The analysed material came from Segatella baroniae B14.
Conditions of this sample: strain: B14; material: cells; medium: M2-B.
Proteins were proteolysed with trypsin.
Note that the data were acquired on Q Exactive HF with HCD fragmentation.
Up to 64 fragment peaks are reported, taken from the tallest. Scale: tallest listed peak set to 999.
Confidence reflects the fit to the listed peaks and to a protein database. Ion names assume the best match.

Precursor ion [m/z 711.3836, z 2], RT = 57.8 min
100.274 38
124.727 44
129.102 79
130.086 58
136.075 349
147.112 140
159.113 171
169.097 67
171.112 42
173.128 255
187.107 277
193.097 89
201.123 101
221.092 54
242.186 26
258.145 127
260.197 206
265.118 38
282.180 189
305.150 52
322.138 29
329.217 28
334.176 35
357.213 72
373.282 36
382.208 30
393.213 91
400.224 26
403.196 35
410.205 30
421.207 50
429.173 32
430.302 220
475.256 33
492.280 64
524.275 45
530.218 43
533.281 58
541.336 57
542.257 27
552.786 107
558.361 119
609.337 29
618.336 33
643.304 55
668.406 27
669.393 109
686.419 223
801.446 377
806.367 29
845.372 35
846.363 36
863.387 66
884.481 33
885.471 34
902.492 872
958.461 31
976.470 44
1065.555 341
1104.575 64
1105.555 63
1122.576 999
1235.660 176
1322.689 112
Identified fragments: y1-H2O at 129.102, y1-NH3 at 130.086, immonium Y at 136.075, y1 at 147.112, a2 at 159.113, b2-H2O at 169.097, internal LG at 171.112, internal SL-CO at 173.128, b2 at 187.107, internal GY-CO at 193.097, internal SL at 201.123, internal GY at 221.092, y2-H2O at 242.186, internal SLG at 258.145, y2 at 260.197, internal YT at 265.118, b3-H2O at 282.180, internal GYT at 322.138, a4 at 329.217, internal LGY at 334.176, b4 at 357.213, y3 at 373.282, internal SLGY at 421.207, internal DQQG at 429.173, y4 at 430.302, y9-H2O²⁺ at 524.275, y9²⁺ at 533.281, y5-NH3 at 541.336, y10-H2O²⁺ at 552.786, y5 at 558.361, y11²⁺ at 618.336, y6-NH3 at 669.393, y6 at 686.419, y7 at 801.446, y8-H2O at 884.481, y8-NH3 at 885.471, y8 at 902.492, y9 at 1065.555, y10-H2O at 1104.575, y10-NH3 at 1105.555, y10 at 1122.576, y11 at 1235.660, y12 at 1322.689
Match: VSLGYTDQQGILK, probability 0.99
Modified residues: none | Elemental formula: C63H104N16O21 | Error: -2.5 ppm | Explained intensity: 88% | Bonds covered: 12 of 12 | Protein match: Outer membrane protein (PBR_0332, D8DXY3) | Species: Segatella baroniae